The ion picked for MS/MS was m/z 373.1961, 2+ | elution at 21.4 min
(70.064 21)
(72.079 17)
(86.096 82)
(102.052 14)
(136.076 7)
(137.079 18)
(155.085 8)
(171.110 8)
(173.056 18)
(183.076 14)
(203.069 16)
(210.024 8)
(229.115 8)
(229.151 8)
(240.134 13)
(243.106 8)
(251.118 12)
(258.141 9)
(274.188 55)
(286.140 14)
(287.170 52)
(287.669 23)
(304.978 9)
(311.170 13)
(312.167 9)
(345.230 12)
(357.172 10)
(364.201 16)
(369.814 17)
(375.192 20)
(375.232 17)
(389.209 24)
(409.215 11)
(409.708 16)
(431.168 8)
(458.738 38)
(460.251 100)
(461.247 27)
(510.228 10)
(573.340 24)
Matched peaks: 274.188 -> y2 | 389.209 -> y3 | 460.251 -> y4 | 573.340 -> y5 | 287.170 -> y5++ | 173.056 -> b2 | 286.140 -> b3 | 357.172 -> b4 | 258.141 -> a3 | 72.079 -> Imm-V | 86.096 -> Imm-L/I
Match: GDLADVR
Match confidence: 90%
PTMs: none
Chemical formula: C30H52N10O12
Theoretical neutral mass: 744.3766 Da
Error: +1.4 ppm
Matched intensity: 50%
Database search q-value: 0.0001
Protein's organism: Haloferax mediterranei
Measured neutral mass: 744.378 Da
Order not shown by the fragments: G1-D2, V6-R7

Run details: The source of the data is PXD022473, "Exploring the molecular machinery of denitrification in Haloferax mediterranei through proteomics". The sample material stems from Haloferax mediterranei ATCC 33500. Sample conditions: strain: R-4 (ATCC 33500); material: membrane fraction (detergent micelles); genotype: wild type; treatment: anaerobic with 50 mM nitrate (denitrifying); time: 6 days anaerobic incubation; medium: 20% salt water with 0.5% yeast extract; extract: Triton X-100 solubilised membrane proteins; method: reversed-phase peptide LC, positive ESI QTOF, Auto MS/MS. The enzyme used for digestion was trypsin. Fragmentation method: CID.